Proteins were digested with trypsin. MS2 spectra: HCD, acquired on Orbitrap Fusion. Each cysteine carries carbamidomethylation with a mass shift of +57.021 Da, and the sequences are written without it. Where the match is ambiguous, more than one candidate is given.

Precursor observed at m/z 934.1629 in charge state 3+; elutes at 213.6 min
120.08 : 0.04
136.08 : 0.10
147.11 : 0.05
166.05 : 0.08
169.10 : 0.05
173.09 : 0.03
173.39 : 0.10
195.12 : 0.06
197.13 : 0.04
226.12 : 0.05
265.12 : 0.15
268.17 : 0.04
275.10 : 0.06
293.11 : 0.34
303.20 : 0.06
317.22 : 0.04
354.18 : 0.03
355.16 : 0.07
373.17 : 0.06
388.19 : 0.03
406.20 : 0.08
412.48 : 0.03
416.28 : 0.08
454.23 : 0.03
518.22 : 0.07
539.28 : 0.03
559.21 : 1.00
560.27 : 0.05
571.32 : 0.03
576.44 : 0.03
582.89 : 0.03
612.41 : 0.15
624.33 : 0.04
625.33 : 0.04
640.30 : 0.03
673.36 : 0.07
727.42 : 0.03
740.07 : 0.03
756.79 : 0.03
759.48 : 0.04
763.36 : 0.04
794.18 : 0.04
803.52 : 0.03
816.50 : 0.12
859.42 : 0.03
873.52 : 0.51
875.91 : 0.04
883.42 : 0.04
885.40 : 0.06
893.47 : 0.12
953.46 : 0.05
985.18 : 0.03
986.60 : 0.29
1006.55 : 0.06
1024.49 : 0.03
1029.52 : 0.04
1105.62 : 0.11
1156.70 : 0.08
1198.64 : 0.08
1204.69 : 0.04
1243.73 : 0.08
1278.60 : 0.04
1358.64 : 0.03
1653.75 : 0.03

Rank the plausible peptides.
EYIPAVGEGIEEAAQSGILGGFPVLGVK
Confidence in the match: firm

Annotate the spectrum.
Imm-F	120.08
Imm-Y	136.08
y1	147.11
int PA	169.10
int PV	197.13
a2	265.12
int PAV	268.17
b2-H2O	275.10
b2	293.11
y3	303.20
b3-H2O	388.19
b3	406.20
y4	416.28
int PAVGE	454.23
y6	612.41
b6	673.36
y7	759.48
y8	816.50
b8	859.42
y9	873.52
y10	986.60
b10	1029.52
y12	1156.70
y13	1243.73
b13	1358.64